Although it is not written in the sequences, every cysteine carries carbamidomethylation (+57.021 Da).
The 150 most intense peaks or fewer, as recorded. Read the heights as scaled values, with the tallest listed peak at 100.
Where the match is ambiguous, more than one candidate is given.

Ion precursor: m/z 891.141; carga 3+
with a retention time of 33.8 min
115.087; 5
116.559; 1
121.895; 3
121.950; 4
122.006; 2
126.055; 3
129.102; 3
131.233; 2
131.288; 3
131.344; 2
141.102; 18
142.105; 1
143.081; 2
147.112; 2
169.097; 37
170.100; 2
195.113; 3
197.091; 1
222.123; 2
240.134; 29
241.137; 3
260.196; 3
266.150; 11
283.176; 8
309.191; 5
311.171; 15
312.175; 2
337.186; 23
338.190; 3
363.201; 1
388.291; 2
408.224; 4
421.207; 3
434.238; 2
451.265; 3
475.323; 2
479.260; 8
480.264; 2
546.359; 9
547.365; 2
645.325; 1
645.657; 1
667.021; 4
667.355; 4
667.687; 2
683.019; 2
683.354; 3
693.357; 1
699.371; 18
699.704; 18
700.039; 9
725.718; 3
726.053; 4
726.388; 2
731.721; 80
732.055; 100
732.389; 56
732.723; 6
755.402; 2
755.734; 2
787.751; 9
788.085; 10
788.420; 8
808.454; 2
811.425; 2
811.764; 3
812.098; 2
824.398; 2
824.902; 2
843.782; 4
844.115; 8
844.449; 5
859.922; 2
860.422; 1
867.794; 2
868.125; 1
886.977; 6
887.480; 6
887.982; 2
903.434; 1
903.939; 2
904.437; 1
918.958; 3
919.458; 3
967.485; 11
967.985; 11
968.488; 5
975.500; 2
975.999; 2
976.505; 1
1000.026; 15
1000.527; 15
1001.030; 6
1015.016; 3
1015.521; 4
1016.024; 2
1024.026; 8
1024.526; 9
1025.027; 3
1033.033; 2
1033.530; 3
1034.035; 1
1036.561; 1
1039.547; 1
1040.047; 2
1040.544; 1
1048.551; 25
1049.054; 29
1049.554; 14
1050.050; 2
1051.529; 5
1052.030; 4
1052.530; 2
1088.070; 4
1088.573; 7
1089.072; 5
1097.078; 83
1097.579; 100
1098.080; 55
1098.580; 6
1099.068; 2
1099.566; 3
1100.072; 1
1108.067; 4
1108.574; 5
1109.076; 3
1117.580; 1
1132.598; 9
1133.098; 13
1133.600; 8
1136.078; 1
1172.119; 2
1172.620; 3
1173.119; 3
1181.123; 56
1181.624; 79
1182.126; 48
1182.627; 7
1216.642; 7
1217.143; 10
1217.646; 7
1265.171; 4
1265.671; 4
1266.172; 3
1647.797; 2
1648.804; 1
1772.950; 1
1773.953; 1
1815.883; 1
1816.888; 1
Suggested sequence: AAPAPAPPPEPERPKEVEFDASKIK (near certain, 99%)
Modified residues: none
Formula: C121H191N31O37
Theoretical neutral mass: 2670.4017 Da
Explained intensity: 64%
From protein: Myosin light chain 3 (MYL3, P08590)
Species: Homo sapiens
Peak assignments:
m/z 1097.579: y19++ isotope
m/z 1097.078: y19++
m/z 1181.624: y21++ isotope
m/z 1181.123: y21++
m/z 1098.080: y19++ 2nd isotope
m/z 1182.126: y21++ 2nd isotope
m/z 169.097: int(AP)
m/z 240.134: b3
m/z 1049.054: y18++ isotope
m/z 1048.551: y18++
m/z 337.186: int(APAP)
m/z 141.102: int(AP-CO)
m/z 1000.527: y17++ isotope
m/z 311.171: b4
m/z 1000.026: y17++
m/z 1049.554: y18++ 2nd isotope
m/z 1133.098: y20++ isotope
m/z 266.150: int(PAP)
m/z 1217.143: y22++ isotope
m/z 1132.598: y20++
m/z 546.359: y5
m/z 283.176: a4
m/z 1133.600: y20++ 2nd isotope
m/z 844.115: y23+++ isotope
m/z 479.260: b6
m/z 1088.573: y19-NH3++
m/z 1216.642: y22++
m/z 1182.627: y21++ 3rd isotope
m/z 1217.646: y22++ 2nd isotope
m/z 1098.580: y19++ 3rd isotope
m/z 1001.030: y17++ 2nd isotope
m/z 887.480: y15++ isotope
m/z 886.977: y15++
m/z 844.449: y23+++ 2nd isotope
m/z 115.087: a2
m/z 1089.072: y19-NH3++ isotope
m/z 843.782: y23+++
m/z 1088.070: y19-H2O++
m/z 408.224: b5
m/z 1265.671: y23++ isotope
m/z 1265.171: y23++
m/z 195.113: int(PP)
m/z 338.190: int(APAP) isotope
m/z 1173.119: y21-H2O++ 2nd isotope
m/z 1172.620: y21-H2O++ isotope
m/z 1266.172: y23++ 2nd isotope
m/z 241.137: b3 isotope
m/z 451.265: a6
m/z 421.207: int(PPPE)
m/z 129.102: y1-H2O
m/z 260.196: y2
m/z 811.764: y22+++ isotope
m/z 1172.119: y21-H2O++
m/z 170.100: int(AP) isotope
m/z 1040.047: y18-NH3++
m/z 547.365: y5 isotope
m/z 388.291: y3
m/z 475.323: y4
m/z 312.175: b4 isotope
m/z 143.081: b2
m/z 808.454: y7
m/z 1050.050: y18++ 3rd isotope
m/z 434.238: int(PAPAP)
m/z 812.098: y22+++ 2nd isotope
m/z 887.982: y15++ 2nd isotope
m/z 222.123: b3-H2O
m/z 480.264: b6 isotope
m/z 811.425: y22+++
m/z 147.112: y1
m/z 363.201: int(PAPP)
m/z 1040.544: y18-NH3++ isotope
m/z 1039.547: y18-H2O++
m/z 1036.561: y9
m/z 1773.953: y15 isotope
m/z 142.105: int(AP-CO) isotope
m/z 1772.950: y15

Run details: Sample organism: Homo sapiens. Digestion protease: trypsin. Instrument used: Q Exactive. Fragmentation used: HCD.